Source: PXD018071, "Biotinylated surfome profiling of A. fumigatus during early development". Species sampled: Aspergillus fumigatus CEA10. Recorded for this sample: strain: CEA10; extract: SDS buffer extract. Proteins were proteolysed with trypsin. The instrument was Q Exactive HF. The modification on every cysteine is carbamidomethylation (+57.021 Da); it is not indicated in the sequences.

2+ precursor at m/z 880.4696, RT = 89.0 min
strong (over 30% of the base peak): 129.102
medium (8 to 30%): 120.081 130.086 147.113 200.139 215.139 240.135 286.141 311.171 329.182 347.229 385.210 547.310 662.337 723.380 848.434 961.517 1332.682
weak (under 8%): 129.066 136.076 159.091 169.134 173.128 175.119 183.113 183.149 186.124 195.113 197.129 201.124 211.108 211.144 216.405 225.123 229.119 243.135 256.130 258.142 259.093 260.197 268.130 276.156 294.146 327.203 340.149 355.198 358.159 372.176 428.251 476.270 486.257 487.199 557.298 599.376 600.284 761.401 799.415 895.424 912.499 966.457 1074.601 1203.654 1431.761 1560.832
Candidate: AKEVEELLSVDAESLK (99%)
Mods: none | Theoretical neutral mass: 1758.9251 Da | Backbone bonds with an ion: 14 of 15 | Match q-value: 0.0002 | Protein match: Nephrocystin 3-like N-terminal domain-containing protein (KXV57_000471, A0A9P8N8D5)
Labelled peaks:
129.102: y(1)-H2O
130.086: y(1)-NH3
147.113: y(1)
173.128: internal LS-CO
183.113: b(2)-NH3
200.139: b(2)
201.124: internal LS
211.108: internal EV-H2O
215.139: internal EL-CO
225.123: internal EL-H2O
229.119: internal EV
243.135: internal EL
259.093: internal EE
260.197: y(2)
286.141: internal VDA
311.171: b(3)-H2O
329.182: b(3)
340.149: internal EVE-H2O
347.229: y(3)
358.159: internal EVE
372.176: internal EEL
428.251: b(4)
476.270: y(4)
486.257: internal KEVE
547.310: y(5)
557.298: b(5)
662.337: y(6)
761.401: y(7)
799.415: b(7)
848.434: y(8)
912.499: b(8)
961.517: y(9)
1074.601: y(10)
1203.654: y(11)
1332.682: y(12)
1431.761: y(13)